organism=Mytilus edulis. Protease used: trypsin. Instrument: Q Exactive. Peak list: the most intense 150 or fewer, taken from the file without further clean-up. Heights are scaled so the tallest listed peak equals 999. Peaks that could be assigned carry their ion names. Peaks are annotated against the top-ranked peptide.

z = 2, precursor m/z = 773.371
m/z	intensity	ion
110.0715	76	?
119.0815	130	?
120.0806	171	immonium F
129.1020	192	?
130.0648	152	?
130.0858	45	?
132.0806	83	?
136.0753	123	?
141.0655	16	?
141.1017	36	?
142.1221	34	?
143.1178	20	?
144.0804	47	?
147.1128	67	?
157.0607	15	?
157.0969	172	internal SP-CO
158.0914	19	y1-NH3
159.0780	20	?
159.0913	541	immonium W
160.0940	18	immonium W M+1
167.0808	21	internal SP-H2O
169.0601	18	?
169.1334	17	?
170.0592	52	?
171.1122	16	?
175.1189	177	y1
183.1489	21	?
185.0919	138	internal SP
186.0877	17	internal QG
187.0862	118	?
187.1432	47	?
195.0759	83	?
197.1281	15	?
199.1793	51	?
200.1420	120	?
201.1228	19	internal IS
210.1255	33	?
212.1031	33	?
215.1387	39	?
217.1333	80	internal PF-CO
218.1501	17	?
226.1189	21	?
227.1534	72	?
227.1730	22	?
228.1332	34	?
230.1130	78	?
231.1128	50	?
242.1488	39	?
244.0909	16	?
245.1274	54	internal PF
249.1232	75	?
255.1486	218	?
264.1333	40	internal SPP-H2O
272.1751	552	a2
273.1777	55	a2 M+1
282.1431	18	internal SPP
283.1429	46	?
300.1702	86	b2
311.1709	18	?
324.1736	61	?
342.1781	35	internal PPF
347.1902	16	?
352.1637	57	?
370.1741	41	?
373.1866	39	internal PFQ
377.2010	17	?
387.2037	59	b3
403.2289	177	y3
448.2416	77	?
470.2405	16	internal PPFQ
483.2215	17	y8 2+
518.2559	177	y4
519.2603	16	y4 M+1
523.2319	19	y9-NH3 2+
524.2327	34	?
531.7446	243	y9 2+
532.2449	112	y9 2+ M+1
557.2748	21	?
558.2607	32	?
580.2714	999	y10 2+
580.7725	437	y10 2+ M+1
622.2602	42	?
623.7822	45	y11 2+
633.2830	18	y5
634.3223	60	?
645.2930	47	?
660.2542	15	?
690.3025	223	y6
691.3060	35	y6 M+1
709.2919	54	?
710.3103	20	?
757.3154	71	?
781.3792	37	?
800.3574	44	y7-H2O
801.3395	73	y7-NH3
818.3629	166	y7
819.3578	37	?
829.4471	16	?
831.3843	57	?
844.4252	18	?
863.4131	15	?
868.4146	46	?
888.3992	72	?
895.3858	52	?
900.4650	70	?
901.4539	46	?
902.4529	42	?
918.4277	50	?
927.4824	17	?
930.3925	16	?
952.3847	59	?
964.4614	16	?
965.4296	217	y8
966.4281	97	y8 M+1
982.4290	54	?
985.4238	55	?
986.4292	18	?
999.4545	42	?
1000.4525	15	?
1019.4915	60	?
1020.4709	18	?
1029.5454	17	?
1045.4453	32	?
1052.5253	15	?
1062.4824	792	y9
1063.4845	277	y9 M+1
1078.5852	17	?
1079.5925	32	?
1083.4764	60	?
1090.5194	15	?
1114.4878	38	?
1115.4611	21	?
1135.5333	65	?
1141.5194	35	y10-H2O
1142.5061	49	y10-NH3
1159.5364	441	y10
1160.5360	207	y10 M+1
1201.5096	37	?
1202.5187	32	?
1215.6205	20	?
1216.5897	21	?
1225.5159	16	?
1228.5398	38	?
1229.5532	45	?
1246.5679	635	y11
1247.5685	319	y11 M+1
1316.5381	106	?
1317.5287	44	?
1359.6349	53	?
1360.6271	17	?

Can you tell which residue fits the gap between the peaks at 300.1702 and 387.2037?
The two peaks differ by 87.0335; this matches serine (S), residue mass 87.0320.

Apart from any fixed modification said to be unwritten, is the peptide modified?
No modification to report.

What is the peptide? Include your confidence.
WISPPFQGDDVER (99%)